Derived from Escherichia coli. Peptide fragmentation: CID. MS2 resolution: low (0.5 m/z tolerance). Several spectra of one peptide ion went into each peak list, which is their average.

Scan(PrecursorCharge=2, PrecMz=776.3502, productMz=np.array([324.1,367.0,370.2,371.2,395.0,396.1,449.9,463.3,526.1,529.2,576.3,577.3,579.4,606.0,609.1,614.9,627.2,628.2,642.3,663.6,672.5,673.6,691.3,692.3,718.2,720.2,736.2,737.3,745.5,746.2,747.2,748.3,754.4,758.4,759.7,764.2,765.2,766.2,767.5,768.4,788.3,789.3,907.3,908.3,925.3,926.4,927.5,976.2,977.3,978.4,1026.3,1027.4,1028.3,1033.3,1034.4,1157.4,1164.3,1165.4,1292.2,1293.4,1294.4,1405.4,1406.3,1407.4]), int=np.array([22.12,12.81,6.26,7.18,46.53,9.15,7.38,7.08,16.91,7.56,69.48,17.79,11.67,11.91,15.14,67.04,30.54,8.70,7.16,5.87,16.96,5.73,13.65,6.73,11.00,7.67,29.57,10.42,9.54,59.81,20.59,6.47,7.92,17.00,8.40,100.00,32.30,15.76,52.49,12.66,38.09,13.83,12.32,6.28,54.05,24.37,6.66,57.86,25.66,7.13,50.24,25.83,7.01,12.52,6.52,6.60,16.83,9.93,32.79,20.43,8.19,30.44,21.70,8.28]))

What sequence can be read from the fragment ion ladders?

Taking the precursor at m/z 776.3502 with its charge of 2+, we get a neutral mass of 1550.686 Da.

y fragments, read from the C-terminus, starting with one water and one proton (19.018):
y ion 576.3: +557.3 = a gap, left open
y ion 691.3: +115.0 = D
y ion 788.3: +97.0 = P
y ion 925.3: +137.0 = H
y ion 1026.3: +101.0 = T
y ion 1157.4: +131.1 = M
The last y ion falls 394.3 short of MH+, which corresponds to a gap, left open

b series read N-terminus first; origin at a proton (1.007):
b ion 324.1: +323.1 = a gap that may be H + W (this step gives no order)
b ion 395.0: +70.9 = A
b ion 526.1: +131.1 = M
b ion 627.2: +101.1 = T
b ion 764.2: +137.0 = H
b ion 976.2: +212.0 = a gap that may be D + P, or L/I + V (this step gives no order)
b ion 1033.3: +57.1 = G
b ion 1164.3: +131.0 = M
b ion 1405.4: +241.1 = a gap that may be K/Q + L/I (this step gives no order)
What is left from the last b ion to MH+ less water: 128.3 = K/Q

From these steps alone: [gap 323.1]AMTHPDGM[gap 241.1](K/Q).

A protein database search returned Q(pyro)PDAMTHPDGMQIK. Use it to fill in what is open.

The gap of 323.1 is Q(pyro)PD, calculated 323.112.
The gap of 241.1 is QI, calculated 241.143.
Total: 1550.686 Da calculated, 1550.686 Da from the precursor.

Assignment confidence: 0.99
Fragment assignments: b3 = 324.1, a4 = 367.0, y3-18 = 370.2, y3-17 = 371.2, b4 = 395.0, b4 M+1 = 396.1, y8(2+) = 463.3, b5 = 526.1, y5 = 576.3, y5 M+1 = 577.3, y10(2+) = 579.4, b6-18 = 609.1, y11(2+) = 614.9, b6 = 627.2, b6 M+1 = 628.2, y12(2+) = 672.5, y6 = 691.3, y6 M+1 = 692.3, a7 = 736.2, b7-18 = 746.2, b7-18 M+1 = 747.2, b7 = 764.2, b7 M+1 = 765.2, prec-18(2+) = 767.5, y7 = 788.3, y7 M+1 = 789.3, y8-18 = 907.3, y8 = 925.3, y8 M+1 = 926.4, b9 = 976.2, b9 M+1 = 977.3, y9 = 1026.3, y9 M+1 = 1027.4, b10 = 1033.3, b10 M+1 = 1034.4, y10 = 1157.4, b11 = 1164.3, b11 M+1 = 1165.4, b13 = 1405.4, b13 M+1 = 1406.3